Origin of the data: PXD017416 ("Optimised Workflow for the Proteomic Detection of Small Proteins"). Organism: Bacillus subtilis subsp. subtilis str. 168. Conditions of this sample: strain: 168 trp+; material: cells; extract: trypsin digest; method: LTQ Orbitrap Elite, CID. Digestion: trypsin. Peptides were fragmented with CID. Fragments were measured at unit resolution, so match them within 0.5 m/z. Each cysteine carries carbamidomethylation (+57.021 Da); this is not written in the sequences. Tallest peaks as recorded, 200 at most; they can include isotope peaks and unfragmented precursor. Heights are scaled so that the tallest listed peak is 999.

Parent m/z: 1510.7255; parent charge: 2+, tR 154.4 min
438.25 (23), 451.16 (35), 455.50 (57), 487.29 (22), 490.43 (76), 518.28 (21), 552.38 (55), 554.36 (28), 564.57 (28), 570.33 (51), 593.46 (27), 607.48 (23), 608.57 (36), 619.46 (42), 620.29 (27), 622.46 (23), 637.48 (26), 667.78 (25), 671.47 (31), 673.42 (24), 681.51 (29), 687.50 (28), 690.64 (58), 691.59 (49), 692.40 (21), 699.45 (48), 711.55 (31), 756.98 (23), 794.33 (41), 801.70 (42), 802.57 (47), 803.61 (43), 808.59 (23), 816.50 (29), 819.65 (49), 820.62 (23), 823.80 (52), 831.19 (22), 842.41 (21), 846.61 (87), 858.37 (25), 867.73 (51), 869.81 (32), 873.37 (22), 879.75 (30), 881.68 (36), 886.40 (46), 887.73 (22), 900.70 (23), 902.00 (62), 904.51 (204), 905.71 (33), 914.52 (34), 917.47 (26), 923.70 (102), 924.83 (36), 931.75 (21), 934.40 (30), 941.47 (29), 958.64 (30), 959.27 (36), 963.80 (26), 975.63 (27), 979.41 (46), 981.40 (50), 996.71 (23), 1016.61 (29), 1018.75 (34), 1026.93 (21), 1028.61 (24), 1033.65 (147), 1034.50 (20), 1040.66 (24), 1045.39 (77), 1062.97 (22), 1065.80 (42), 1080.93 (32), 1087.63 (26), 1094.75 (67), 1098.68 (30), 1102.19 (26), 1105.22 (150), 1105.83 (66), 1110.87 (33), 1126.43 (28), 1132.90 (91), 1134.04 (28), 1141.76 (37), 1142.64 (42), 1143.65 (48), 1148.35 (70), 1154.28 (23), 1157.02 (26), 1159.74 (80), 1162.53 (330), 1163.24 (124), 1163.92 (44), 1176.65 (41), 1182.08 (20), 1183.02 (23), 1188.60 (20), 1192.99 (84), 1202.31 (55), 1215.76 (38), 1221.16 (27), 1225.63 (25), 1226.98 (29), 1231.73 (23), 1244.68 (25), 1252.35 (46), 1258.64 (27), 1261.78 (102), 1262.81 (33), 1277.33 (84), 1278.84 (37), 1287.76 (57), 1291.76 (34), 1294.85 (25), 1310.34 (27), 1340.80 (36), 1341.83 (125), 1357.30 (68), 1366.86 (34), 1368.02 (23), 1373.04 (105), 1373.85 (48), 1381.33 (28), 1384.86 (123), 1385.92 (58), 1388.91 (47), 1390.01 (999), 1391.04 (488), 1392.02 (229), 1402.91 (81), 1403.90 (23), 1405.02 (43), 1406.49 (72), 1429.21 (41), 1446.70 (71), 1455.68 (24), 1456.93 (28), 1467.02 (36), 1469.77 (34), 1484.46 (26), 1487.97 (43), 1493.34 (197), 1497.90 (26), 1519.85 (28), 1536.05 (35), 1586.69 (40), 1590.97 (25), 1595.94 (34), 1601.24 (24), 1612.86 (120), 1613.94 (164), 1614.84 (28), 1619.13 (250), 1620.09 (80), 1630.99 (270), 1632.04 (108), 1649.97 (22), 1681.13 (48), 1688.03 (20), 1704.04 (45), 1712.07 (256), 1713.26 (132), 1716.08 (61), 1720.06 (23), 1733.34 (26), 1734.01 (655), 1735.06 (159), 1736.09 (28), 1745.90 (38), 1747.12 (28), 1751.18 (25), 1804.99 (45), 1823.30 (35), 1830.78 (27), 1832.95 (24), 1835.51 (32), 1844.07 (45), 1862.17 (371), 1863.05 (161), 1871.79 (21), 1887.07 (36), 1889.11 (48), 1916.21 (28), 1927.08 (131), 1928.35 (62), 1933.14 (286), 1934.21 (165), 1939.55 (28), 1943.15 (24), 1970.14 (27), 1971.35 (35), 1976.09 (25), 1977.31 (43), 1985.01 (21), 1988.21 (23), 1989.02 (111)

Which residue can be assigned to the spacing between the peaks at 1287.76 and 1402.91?
Here the gap is 115.15, a match for aspartate (D) with its residue mass of 115.03.

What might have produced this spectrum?
ELPELDDEFAKDIDEEVETLAELTEK (0.99)

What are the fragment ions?
490.43 [y4] | 564.57 [b5-18] | 619.46 [y5] | 690.64 [y6] | 904.51 [y8] | 905.71 [y8 13C] | 923.70 [b8-18] | 924.83 [b8-18 13C] | 1033.65 [y9] | 1034.50 [y9 13C] | 1105.22 [y19^2] | 1132.90 [y10] | 1134.04 [y10 13C] | 1141.76 [b10-18] | 1159.74 [b10] | 1162.53 [y20^2] | 1261.78 [y11] | 1262.81 [y11 13C] | 1287.76 [b11] | 1384.86 [b12-18] | 1390.01 [y24^2] | 1402.91 [b12] | 1403.90 [b12 13C] | 1497.90 [b13-18] | 1612.86 [b14-18] | 1613.94 [b14-17] | 1614.84 [b14-17 13C] | 1619.13 [y14] | 1620.09 [y14 13C] | 1630.99 [b14] | 1632.04 [b14 13C] | 1734.01 [y15] | 1735.06 [y15 13C] | 1844.07 [y16-18] | 1862.17 [y16] | 1863.05 [y16 13C] | 1889.11 [b16] | 1933.14 [y17] | 1934.21 [y17 13C] | 1970.14 [b17-18] | 1988.21 [b17]

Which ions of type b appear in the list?
b10, b11, b12, b14, b16 and b17.

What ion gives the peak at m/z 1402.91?
The ion b12 accounts for m/z 1402.91: the first 12 residues (ELPELDDEFAKD), charge 1+.